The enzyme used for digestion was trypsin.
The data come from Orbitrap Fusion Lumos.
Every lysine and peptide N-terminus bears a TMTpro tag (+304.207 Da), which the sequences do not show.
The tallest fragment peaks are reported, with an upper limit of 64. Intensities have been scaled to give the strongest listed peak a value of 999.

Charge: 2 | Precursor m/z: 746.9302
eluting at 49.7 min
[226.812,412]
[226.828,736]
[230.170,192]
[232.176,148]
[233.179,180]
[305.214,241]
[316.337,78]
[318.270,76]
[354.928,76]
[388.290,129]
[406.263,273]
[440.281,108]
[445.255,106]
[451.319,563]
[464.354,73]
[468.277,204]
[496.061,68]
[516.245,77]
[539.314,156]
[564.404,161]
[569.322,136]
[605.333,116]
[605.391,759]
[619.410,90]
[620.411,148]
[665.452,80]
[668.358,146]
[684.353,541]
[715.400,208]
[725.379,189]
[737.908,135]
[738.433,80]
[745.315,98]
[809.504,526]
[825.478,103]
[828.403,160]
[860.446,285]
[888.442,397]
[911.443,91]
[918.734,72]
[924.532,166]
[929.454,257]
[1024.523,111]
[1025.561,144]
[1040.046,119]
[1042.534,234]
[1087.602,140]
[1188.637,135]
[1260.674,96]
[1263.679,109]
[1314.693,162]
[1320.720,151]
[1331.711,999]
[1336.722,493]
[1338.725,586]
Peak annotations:
451.319 → y1+
564.404 → y2+
665.452 → y3+
809.504 → y5+
924.532 → y6+
1087.602 → y7+
406.263 → b1+
569.322 → b2+
684.353 → b3+
828.403 → b5+
929.454 → b6+
1042.534 → b7+
911.443 → b6-H2O+
1024.523 → b7-H2O+
305.214 → whole tag
Top candidate: TYN(deam)GSTLK 0.99
Elemental formula: C54[13C]14H111N11[15N]4O21
Precursor mass error: +1.9 ppm
Share of listed intensity explained: 30%
Bond coverage: 6 of 7
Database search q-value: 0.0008
From protein: Adhesin domain-containing protein (Bd3310, Q6MI60)
Residues: 78-85
Neutral mass: 1491.846 Da